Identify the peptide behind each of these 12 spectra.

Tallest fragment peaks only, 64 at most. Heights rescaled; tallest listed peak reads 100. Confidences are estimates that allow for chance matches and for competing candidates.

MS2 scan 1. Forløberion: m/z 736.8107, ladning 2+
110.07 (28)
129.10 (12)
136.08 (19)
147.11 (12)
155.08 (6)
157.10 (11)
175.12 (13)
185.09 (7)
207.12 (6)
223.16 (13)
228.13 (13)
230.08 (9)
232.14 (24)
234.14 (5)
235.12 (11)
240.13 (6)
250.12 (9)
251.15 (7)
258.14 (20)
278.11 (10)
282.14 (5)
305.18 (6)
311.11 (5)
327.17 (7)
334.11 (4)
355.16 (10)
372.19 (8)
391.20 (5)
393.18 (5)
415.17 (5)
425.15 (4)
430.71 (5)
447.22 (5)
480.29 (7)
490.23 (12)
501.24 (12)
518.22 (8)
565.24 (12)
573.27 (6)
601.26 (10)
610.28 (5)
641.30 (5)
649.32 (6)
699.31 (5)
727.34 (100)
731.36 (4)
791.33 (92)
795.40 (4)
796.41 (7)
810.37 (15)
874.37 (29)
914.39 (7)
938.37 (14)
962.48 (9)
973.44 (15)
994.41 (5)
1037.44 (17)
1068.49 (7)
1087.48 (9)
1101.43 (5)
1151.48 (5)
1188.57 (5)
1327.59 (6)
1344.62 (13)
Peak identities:
175.12: y_1 +R
232.14: y_2 +G
565.24: y_5 +GM[Oxidation]E
791.33: y_7 +PE
938.37: y_8 +M[Oxidation]
1101.43: y_9 +Y
258.14: b_3 +SGL
372.19: b_4 +N
501.24: y_5-CH4SO
727.34: y_7-CH4SO
874.37: y_8-CH4SO
1037.44: y_9-CH4SO
1151.48: y_10-CH4SO
240.13: b_3-H2O
355.16: b_4-NH3
518.22: b_5-NH3
334.11: EGM[Oxidation] internal
391.20: LNY internal
425.15: NYM[Oxidation] internal
136.08: imm Y
Peptide call: SGLNYM[Oxidation]PEGM[Oxidation]EGR (confidence 0.99)

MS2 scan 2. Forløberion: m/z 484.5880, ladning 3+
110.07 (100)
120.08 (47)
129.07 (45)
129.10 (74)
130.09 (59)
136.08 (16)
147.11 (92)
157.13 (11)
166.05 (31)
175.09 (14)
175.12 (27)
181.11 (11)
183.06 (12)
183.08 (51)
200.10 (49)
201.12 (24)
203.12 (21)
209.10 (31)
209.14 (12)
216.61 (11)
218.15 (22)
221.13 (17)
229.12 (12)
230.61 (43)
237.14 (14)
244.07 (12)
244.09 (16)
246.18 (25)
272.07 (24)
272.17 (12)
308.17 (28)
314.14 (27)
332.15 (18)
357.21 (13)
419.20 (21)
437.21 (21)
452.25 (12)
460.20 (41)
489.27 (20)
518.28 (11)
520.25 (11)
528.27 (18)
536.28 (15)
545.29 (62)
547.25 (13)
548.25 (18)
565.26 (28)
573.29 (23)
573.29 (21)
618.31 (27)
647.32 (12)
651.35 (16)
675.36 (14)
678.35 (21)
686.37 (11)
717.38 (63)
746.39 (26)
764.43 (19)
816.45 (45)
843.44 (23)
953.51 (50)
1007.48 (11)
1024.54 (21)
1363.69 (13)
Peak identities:
147.11: y_1 +K
246.18: y_2 +V
489.27: y_4 +DQ
618.31: y_5 +E
717.38: y_6 +V
816.45: y_7 +V
953.51: y_8 +H
1024.54: y_9 +A
200.10: b_2 +AQ
129.10: y_1-H2O
130.09: y_1-NH3
357.21: y_3-NH3
1363.69: y_12-NH3
183.08: b_2-NH3
308.17: VAH internal
437.21: EVAH internal
110.07: imm H
Peptide call: AQEVAHVVEDQVK (confidence 0.99)

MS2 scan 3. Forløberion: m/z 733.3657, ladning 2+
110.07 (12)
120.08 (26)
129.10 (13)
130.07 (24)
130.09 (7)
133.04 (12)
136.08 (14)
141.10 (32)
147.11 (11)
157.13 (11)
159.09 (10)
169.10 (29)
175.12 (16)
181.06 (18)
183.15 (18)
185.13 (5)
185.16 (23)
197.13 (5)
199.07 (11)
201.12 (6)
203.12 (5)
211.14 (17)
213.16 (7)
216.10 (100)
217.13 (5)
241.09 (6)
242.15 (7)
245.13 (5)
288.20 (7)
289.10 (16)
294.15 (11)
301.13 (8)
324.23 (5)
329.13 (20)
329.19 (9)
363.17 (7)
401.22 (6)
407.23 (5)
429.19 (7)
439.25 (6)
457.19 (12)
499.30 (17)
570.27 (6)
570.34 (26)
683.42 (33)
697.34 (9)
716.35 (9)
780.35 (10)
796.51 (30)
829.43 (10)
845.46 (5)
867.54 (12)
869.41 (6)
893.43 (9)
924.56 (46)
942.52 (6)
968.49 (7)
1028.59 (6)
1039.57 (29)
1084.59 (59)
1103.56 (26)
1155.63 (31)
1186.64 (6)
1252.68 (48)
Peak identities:
147.11: y_1 +K
294.15: y_2 +M[Oxidation]
407.23: y_3 +L
780.35: y_6 +DEE
893.43: y_7 +I
1103.56: y_9 +PL
216.10: b_2 +SQ
363.17: b_3 +F
129.10: y_1-H2O
130.09: y_1-NH3
716.35: y_6-CH4SO
829.43: y_7-CH4SO
942.52: y_8-CH4SO
1039.57: y_9-CH4SO
199.07: b_2-NH3
324.23: PLI internal
439.25: PLID internal
697.34: PLIDEE internal
120.08: imm F
Peptide call: SQFPLIDEELM[Oxidation]K (confidence 0.99)

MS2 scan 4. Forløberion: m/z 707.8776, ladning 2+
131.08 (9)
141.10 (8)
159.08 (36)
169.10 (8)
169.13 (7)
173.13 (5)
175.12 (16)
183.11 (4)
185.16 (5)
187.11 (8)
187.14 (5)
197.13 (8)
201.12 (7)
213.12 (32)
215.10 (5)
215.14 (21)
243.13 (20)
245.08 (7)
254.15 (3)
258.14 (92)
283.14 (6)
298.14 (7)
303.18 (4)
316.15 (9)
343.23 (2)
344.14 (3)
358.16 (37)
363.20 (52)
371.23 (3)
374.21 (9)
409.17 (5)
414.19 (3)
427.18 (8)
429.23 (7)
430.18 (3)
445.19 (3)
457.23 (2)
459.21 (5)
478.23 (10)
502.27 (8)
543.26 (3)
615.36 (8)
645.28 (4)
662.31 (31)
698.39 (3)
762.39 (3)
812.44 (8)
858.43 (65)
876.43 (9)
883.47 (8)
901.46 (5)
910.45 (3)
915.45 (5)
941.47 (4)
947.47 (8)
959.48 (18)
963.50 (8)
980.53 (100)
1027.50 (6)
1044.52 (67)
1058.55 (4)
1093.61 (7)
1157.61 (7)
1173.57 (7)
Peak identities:
175.12: y_1 +R
303.18: y_2 +Q
374.21: y_3 +A
502.27: y_4 +Q
615.36: y_5 +L
762.39: y_6 +M[Oxidation]
876.43: y_7 +N
947.47: y_8 +A
1044.52: y_9 +P
1157.61: y_10 +L
159.08: b_2 +SA
258.14: b_3 +V
371.23: b_4 +L
698.39: y_6-CH4SO
812.44: y_7-CH4SO
883.47: y_8-CH4SO
980.53: y_9-CH4SO
1027.50: y_9-NH3
1093.61: y_10-CH4SO
131.08: a_2
343.23: a_4
283.14: PAN internal
430.18: PANM[Oxidation] internal
543.26: PANM[Oxidation]L internal
Peptide call: SAVLPANM[Oxidation]LQAQR (confidence 0.99)

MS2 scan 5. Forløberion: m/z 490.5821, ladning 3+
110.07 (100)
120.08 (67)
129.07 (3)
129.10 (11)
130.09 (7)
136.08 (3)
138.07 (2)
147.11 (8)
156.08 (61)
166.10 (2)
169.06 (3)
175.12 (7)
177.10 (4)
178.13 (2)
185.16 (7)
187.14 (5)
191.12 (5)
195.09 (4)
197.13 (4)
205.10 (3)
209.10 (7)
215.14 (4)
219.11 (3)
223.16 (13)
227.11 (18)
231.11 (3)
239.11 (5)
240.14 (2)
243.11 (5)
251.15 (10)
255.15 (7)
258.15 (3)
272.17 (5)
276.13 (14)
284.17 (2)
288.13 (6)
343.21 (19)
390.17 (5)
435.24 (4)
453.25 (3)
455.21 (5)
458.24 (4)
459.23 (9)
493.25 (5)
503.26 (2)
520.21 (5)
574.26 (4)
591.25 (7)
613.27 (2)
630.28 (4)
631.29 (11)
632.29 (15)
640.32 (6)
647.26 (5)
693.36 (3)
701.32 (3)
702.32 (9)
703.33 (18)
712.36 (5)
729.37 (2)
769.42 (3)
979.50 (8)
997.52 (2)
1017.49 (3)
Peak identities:
156.08: y_1 +H
227.11: y_2 +A
455.21: y_4 +PM
1017.49: y_10
239.11: b_2 +HT
453.25: b_4 +LT
138.07: y_1-H2O
209.10: y_2-H2O
435.24: b_4-H2O
997.52: b_10-H2O
110.07: imm H
Peptide call: HTLTPLGHGTPMAH (confidence 0.90)

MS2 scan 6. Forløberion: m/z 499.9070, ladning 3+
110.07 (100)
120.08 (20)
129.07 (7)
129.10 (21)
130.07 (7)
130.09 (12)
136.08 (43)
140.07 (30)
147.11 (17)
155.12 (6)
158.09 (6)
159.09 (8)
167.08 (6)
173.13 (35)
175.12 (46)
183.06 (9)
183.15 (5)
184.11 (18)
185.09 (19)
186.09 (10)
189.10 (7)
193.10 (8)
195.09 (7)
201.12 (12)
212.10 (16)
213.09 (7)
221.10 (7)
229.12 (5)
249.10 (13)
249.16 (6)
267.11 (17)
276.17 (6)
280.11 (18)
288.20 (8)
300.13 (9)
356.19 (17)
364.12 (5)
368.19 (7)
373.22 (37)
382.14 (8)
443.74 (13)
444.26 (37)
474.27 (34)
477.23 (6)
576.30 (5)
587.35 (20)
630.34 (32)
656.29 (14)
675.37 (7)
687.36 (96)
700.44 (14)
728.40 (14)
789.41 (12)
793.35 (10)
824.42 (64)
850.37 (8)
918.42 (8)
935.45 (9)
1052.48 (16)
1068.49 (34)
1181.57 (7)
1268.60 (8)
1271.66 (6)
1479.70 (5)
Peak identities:
175.12: y_1 +R
276.17: y_2 +T
373.22: y_3 +P
444.26: y_4 +A
630.34: y_5 +W
687.36: y_6 +G
824.42: y_7 +H
477.23: y_8++ +E
1068.49: y_9 +D
1181.57: y_10 +I
1268.60: y_11 +S
158.09: y_1-NH3
356.19: y_3-NH3
935.45: y_8-H2O
212.10: b_2-H2O
213.09: b_2-NH3
656.29: b_6-H2O
793.35: b_7-H2O
850.37: b_8-H2O
173.13: SI-CO internal
201.12: SI internal
229.12: ID internal
249.10: EH-H2O internal
267.11: EH internal
364.12: DEH-H2O internal
382.14: DEH internal
110.07: imm H
159.09: imm W
Peptide call: QTSIDEHGWAPTR (confidence 0.99)

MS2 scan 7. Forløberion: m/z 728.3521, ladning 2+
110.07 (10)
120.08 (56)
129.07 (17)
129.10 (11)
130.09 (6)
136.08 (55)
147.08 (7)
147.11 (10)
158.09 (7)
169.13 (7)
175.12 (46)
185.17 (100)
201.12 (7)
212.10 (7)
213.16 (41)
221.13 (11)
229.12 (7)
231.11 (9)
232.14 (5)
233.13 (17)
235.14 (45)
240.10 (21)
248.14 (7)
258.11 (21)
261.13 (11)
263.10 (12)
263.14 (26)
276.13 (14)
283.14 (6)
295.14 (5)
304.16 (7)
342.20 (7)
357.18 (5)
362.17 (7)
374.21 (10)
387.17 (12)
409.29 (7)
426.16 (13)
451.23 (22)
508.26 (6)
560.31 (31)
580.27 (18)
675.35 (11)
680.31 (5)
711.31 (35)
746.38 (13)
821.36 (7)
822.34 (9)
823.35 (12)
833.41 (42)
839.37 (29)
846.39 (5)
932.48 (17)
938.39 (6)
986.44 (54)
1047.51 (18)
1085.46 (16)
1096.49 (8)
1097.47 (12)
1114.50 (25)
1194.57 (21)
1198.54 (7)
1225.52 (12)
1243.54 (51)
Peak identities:
175.12: y_1 +R
304.16: y_2 +E
451.23: y_3 +F
580.27: y_4 +E
711.31: y_5 +M
839.37: y_6 +Q
986.44: y_7 +F
1114.50: y_8 +Q
1243.54: y_9 +E
213.16: b_2 +LV
342.20: b_3 +E
158.09: y_1-NH3
821.36: y_6-H2O
822.34: y_6-NH3
1096.49: y_8-H2O
1097.47: y_8-NH3
1225.52: y_9-H2O
185.17: a_2
201.12: VE-CO internal
229.12: VE internal
240.10: EQ-H2O internal
248.14: QF-CO internal
258.11: EQ internal
276.13: QF internal
357.18: VEQ internal
120.08: imm F
Peptide call: LVEQFQMEFER (confidence 0.99)

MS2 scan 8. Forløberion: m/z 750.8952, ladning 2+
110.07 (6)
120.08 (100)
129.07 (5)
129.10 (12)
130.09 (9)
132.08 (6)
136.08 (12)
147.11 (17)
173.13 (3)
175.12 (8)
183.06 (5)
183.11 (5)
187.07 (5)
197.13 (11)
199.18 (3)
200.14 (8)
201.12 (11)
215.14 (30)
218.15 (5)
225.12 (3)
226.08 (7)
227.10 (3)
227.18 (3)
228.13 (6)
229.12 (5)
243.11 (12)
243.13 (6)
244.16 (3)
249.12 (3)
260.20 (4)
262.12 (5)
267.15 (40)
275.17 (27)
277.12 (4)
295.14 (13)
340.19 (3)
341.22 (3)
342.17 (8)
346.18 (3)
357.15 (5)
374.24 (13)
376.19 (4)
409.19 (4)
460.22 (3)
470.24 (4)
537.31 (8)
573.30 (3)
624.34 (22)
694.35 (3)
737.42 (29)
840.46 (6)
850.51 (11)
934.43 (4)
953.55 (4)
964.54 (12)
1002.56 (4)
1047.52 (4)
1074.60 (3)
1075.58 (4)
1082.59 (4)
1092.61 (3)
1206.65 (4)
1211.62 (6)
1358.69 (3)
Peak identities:
147.11: y_1 +K
218.15: y_2 +A
275.17: y_3 +G
374.24: y_4 +V
624.34: y_6 +SY
737.42: y_7 +L
850.51: y_8 +I
964.54: y_9 +N
1092.61: y_10 +Q
1206.65: y_11 +N
295.14: b_2 +FF
409.19: b_3 +N
129.10: y_1-H2O
130.09: y_1-NH3
200.14: y_2-H2O
201.12: y_2-NH3
1074.60: y_10-H2O
1075.58: y_10-NH3
267.15: a_2
129.07: GA internal
199.18: IL-CO internal
227.18: IL internal
228.13: NI internal
243.11: NQ internal
262.12: FN internal
341.22: NIL internal
357.15: NQN internal
470.24: NQNI internal
120.08: imm F
136.08: imm Y
Peptide call: FFNQNILSYVGAK (confidence 0.99)

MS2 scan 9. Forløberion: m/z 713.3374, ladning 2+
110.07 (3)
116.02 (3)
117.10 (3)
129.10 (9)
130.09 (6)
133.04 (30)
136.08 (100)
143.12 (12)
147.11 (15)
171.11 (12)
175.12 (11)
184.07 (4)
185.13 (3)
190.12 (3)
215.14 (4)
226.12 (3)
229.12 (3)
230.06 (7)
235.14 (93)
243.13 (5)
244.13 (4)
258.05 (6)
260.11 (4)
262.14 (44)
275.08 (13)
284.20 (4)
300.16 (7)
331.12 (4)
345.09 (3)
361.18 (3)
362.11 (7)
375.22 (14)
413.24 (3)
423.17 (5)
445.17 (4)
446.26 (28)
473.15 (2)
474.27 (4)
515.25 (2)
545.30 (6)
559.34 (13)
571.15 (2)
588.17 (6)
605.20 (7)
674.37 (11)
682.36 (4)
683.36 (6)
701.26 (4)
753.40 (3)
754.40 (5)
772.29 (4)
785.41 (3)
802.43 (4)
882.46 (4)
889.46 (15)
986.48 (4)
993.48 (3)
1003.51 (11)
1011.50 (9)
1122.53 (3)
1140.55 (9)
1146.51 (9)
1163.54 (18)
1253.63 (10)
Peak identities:
147.11: y_1 +K
262.14: y_2 +D
375.22: y_3 +L
446.26: y_4 +A
559.34: y_5 +I
674.37: y_6 +D
802.43: y_7 +Q
889.46: y_8 +S
1003.51: y_9 +N
1163.54: y_10 +C[Carbamidomethyl]
423.17: b_3 +YVC[Carbamidomethyl]
129.10: y_1-H2O
130.09: y_1-NH3
244.13: y_2-H2O
785.41: y_7-NH3
986.48: y_9-NH3
235.14: a_2
185.13: IA internal
229.12: DI internal
260.11: VC[Carbamidomethyl] internal
275.08: C[Carbamidomethyl]N internal
300.16: DIA internal
331.12: SQD internal
362.11: C[Carbamidomethyl]NS internal
413.24: DIAL internal
445.17: NSQD internal
133.04: imm C(cam)
136.08: imm Y
Peptide call: YVC[Carbamidomethyl]NSQDIALDK (confidence 0.99)

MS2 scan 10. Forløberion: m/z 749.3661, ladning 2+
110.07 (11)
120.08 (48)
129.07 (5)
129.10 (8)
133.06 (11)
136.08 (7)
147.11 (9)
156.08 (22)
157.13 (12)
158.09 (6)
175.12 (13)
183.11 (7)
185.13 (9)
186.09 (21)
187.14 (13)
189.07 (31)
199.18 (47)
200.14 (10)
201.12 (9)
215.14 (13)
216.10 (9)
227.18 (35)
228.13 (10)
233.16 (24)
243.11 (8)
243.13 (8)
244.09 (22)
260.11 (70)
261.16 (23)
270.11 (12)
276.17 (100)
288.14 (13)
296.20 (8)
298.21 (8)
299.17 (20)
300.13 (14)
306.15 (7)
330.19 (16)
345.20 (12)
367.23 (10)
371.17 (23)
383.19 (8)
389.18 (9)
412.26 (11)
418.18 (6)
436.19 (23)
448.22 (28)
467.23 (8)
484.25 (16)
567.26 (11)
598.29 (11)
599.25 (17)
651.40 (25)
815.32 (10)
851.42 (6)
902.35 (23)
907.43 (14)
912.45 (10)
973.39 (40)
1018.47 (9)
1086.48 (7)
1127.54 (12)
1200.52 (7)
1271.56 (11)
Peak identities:
147.11: y_1 +K
436.19: y_3 +C[Carbamidomethyl]E
599.25: y_4 +Y
815.32: y_6 +SE
902.35: y_7 +S
973.39: y_8 +A
1086.48: y_9 +I
1200.52: y_10 +N
1271.56: y_11 +A
227.18: b_2 +LL
298.21: b_3 +A
412.26: b_4 +N
129.10: y_1-H2O
418.18: y_3-H2O
199.18: a_2
299.17: LAN internal
136.08: imm Y
Peptide call: LLANIASSEYC[Carbamidomethyl]EK (confidence 0.99)

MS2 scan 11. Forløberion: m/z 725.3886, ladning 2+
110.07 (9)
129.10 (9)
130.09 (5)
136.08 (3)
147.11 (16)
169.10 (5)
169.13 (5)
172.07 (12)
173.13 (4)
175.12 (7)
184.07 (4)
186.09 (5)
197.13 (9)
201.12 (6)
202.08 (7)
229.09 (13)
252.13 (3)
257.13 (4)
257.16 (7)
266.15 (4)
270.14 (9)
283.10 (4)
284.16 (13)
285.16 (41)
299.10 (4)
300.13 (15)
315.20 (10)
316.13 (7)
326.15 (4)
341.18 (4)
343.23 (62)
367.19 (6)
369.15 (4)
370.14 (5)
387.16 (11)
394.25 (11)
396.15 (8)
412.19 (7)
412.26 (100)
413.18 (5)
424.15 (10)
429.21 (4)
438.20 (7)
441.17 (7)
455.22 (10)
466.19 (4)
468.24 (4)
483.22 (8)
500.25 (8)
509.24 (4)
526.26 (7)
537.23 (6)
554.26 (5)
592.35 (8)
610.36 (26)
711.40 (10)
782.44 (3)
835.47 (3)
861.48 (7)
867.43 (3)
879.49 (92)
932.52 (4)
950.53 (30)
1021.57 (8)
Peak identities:
147.11: y_1 +K
315.20: y_3 +PA
412.26: y_4 +P
610.36: y_6 +PT
711.40: y_7 +T
782.44: y_8 +A
879.49: y_9 +P
950.53: y_10 +A
1021.57: y_11 +A
201.12: b_2 +LS
429.21: b_4 +NN
500.25: b_5 +A
129.10: y_1-H2O
130.09: y_1-NH3
394.25: y_4-H2O
592.35: y_6-H2O
861.48: y_9-H2O
932.52: y_10-H2O
412.19: b_4-NH3
483.22: b_5-NH3
554.26: b_6-NH3
173.13: a_2
169.10: AP internal
184.07: SN-H2O internal
186.09: NA internal
202.08: SN internal
229.09: NN internal
252.13: PAT-H2O internal
257.13: NAA internal
266.15: PPA internal
270.14: PAT internal
300.13: NNA internal
316.13: SNN internal
341.18: APAT internal
387.16: SNNA internal
468.24: PATPT internal
Peptide call: LSNNAAPATPTPPAK (confidence 0.99)

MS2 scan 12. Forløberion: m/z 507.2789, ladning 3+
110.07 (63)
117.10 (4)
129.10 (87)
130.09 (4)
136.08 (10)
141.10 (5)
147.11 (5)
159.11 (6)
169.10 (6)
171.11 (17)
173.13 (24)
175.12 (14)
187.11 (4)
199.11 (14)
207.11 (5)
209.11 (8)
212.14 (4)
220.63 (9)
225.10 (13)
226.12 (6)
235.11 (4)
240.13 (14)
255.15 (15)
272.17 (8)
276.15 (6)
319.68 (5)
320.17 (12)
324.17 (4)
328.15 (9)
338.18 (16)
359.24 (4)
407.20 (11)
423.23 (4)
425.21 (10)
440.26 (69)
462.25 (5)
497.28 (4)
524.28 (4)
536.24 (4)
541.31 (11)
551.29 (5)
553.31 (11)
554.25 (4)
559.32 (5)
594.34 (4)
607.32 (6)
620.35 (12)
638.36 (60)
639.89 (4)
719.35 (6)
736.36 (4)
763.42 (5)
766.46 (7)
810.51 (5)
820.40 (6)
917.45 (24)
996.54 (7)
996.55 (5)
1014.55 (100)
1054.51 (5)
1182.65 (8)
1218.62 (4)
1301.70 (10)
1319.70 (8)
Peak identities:
175.12: y_1 +R
272.17: y_2 +P
440.26: y_4 +PA
220.63: y_4++
541.31: y_5 +T
638.36: y_6 +P
319.68: y_6++
766.46: y_7 +K
996.55: y_9 +TE
1182.65: y_11 +SV
1319.70: y_12 +H
338.18: b_3 +SLH
425.21: b_4 +S
524.28: b_5 +V
255.15: y_2-NH3
423.23: y_4-NH3
620.35: y_6-H2O
1301.70: y_12-H2O
320.17: b_3-H2O
407.20: b_4-H2O
607.32: b_6-H2O
736.36: b_7-H2O
173.13: a_2
141.10: PA-CO internal
159.11: SV-CO internal
169.10: PA internal
171.11: PT-CO internal
187.11: SV internal
199.11: PT internal
225.10: HS internal
324.17: HSV internal
110.07: imm H
Peptide call: SLHSVTEKPTPAPR (confidence 0.99)

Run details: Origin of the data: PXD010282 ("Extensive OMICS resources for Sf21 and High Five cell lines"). Species in the dataset: Spodoptera frugiperda and Trichoplusia ni. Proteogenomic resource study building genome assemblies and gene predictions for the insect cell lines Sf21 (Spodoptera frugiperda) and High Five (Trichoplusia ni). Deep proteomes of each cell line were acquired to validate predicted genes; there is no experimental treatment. The peptides come from proteins digested with trypsin. Where isotope peaks gave a fragment's charge, it was converted to its singly charged m/z.